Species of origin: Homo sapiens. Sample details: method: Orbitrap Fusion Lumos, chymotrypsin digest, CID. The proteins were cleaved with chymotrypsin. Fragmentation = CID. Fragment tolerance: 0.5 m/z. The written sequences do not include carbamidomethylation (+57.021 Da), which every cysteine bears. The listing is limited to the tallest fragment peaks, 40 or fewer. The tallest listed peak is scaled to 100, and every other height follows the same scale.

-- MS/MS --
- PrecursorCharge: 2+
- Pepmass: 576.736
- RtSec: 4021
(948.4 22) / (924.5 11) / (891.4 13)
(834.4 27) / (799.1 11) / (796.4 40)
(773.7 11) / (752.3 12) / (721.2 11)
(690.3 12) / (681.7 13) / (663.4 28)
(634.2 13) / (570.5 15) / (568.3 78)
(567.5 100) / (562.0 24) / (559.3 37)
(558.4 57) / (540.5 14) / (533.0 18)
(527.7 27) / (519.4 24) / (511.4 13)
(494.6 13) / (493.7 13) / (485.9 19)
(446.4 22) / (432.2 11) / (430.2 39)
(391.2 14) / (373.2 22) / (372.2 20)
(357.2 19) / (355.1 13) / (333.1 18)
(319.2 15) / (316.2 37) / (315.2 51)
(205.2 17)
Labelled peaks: {"205.2": "y1 +W", "319.2": "y3 +GG", "432.2": "y4 +L", "519.4": "y5 +S", "634.2": "b5", "721.2": "b6 +S", "834.4": "b7 +L", "891.4": "b8 +G", "948.4": "b9 +G", "567.5": "parent-18(2+)"}
Top candidate: CDQETSLGGW (99%)
PTMs: only the fixed ones | Formula: C47H69N13O19S | Calculated monoisotopic mass: 1151.4553 Da | Backbone bonds with an ion: 5 of 9 | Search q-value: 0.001 | Protein: Fibrinogen alpha chain (FGA, P02671) | Observed mass: 1151.457 Da | Stretches of unproven order: C1-T5